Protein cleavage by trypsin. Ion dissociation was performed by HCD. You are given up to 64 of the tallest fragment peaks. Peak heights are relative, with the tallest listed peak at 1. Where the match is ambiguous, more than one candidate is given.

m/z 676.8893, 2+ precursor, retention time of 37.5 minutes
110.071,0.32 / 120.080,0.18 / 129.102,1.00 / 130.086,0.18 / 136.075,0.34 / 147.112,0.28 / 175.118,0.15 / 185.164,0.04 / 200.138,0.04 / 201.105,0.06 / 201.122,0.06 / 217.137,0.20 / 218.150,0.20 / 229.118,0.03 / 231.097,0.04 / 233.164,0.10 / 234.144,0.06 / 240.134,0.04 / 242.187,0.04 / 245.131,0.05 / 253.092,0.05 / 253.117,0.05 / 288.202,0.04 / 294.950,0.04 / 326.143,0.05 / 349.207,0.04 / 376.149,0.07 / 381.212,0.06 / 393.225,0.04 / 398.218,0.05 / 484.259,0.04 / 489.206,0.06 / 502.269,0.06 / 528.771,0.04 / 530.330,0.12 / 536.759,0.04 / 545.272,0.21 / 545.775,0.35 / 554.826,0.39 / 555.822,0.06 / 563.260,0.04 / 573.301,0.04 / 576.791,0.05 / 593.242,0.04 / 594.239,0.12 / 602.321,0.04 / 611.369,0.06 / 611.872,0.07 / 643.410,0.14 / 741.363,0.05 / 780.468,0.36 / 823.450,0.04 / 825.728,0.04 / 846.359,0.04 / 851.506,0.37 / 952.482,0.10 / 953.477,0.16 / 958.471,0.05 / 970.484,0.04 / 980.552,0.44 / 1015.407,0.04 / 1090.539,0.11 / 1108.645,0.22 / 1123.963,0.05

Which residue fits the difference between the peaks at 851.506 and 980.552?
Gap: 129.046 | Match: glutamate (E) | Residue mass: 129.043

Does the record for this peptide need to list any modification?
Nope.

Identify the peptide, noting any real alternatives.
MLKEAHIELLR
Posterior probability: 0.99

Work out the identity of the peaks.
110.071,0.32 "imm H" / 120.080,0.18 "?" / 129.102,1.00 "?" / 130.086,0.18 "?" / 136.075,0.34 "?" / 147.112,0.28 "?" / 175.118,0.15 "y1+" / 185.164,0.04 "?" / 200.138,0.04 "?" / 201.105,0.06 "?" / 201.122,0.06 "?" / 217.137,0.20 "a2+" / 218.150,0.20 "?" / 229.118,0.03 "?" / 231.097,0.04 "?" / 233.164,0.10 "?" / 234.144,0.06 "?" / 240.134,0.04 "?" / 242.187,0.04 "?" / 245.131,0.05 "b2+" / 253.092,0.05 "?" / 253.117,0.05 "?" / 288.202,0.04 "y2+" / 294.950,0.04 "?" / 326.143,0.05 "?" / 349.207,0.04 "?" / 376.149,0.07 "?" / 381.212,0.06 "?" / 393.225,0.04 "?" / 398.218,0.05 "?" / 484.259,0.04 "b4-H2O+" / 489.206,0.06 "?" / 502.269,0.06 "b4+" / 528.771,0.04 "?" / 530.330,0.12 "y4+" / 536.759,0.04 "?" / 545.272,0.21 "?" / 545.775,0.35 "?" / 554.826,0.39 "y9++" / 555.822,0.06 "?" / 563.260,0.04 "?" / 573.301,0.04 "b5+" / 576.791,0.05 "?" / 593.242,0.04 "?" / 594.239,0.12 "?" / 602.321,0.04 "?" / 611.369,0.06 "y10++" / 611.872,0.07 "y10++ isotope" / 643.410,0.14 "y5+" / 741.363,0.05 "?" / 780.468,0.36 "y6+" / 823.450,0.04 "b7+" / 825.728,0.04 "?" / 846.359,0.04 "?" / 851.506,0.37 "y7+" / 952.482,0.10 "b8+" / 953.477,0.16 "?" / 958.471,0.05 "?" / 970.484,0.04 "?" / 980.552,0.44 "y8+" / 1015.407,0.04 "?" / 1090.539,0.11 "?" / 1108.645,0.22 "y9+" / 1123.963,0.05 "?"